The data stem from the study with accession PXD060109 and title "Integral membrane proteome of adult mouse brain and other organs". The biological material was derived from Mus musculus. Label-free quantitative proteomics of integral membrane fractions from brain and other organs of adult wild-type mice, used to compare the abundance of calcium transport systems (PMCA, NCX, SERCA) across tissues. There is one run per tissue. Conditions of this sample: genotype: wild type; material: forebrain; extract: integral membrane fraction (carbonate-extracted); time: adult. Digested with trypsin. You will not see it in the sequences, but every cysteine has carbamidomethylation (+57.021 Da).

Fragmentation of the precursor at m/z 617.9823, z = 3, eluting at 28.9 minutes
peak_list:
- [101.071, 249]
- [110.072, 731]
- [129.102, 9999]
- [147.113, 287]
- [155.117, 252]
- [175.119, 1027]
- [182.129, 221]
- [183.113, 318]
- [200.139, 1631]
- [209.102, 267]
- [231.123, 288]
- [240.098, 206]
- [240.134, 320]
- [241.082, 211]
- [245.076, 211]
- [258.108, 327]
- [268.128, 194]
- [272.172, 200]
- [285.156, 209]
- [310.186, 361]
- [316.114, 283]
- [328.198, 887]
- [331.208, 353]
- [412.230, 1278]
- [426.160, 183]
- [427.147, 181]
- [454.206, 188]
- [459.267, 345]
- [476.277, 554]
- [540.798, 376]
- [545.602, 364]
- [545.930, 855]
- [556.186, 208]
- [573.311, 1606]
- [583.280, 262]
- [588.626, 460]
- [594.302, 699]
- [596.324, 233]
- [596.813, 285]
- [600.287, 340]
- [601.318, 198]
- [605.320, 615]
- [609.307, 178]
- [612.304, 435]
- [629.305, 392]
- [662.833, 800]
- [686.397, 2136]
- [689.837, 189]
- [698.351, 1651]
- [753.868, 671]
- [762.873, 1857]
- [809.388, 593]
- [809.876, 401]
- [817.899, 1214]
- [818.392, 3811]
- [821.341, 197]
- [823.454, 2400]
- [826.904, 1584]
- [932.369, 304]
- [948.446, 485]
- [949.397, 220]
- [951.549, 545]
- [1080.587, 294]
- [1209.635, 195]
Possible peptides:
- AKQEADEEKHLNQGVR (secure)
Modifications: none
Error: +0.9 ppm
Explained intensity: 63%
Precursor neutral mass: 1850.925 Da
Order not fixed by the main ion series: G14-V15
Annotation:
m/z 818.392: y14-17(2+)
m/z 823.454: y7
m/z 686.397: y6
m/z 762.873: y13(2+)
m/z 698.351: y12(2+)
m/z 200.139: b2
m/z 573.311: y5
m/z 826.904: y14(2+)
m/z 412.230: y7(2+)
m/z 817.899: y14-18(2+)
m/z 175.119: y1
m/z 328.198: b3
m/z 662.833: y11(2+)
m/z 110.072: Imm-H
m/z 594.302: y15(3+)
m/z 753.868: y13-18(2+)
m/z 605.320: y10(2+)
m/z 476.277: y8(2+)
m/z 951.549: y8
m/z 612.304: parent-17(3+)
m/z 540.798: y9(2+)
m/z 310.186: b3-18
m/z 331.208: y3
m/z 459.267: y4
m/z 258.108: internal-QE
m/z 183.113: b2-17
m/z 1080.587: y9
m/z 596.813: y10-17(2+)
m/z 316.114: internal-EAD
m/z 101.071: Imm-Q
m/z 182.129: b2-18
m/z 245.076: internal-DE
m/z 285.156: internal-QGV
m/z 240.098: internal-QE-18
m/z 1209.635: y10
m/z 689.837: y12-17(2+)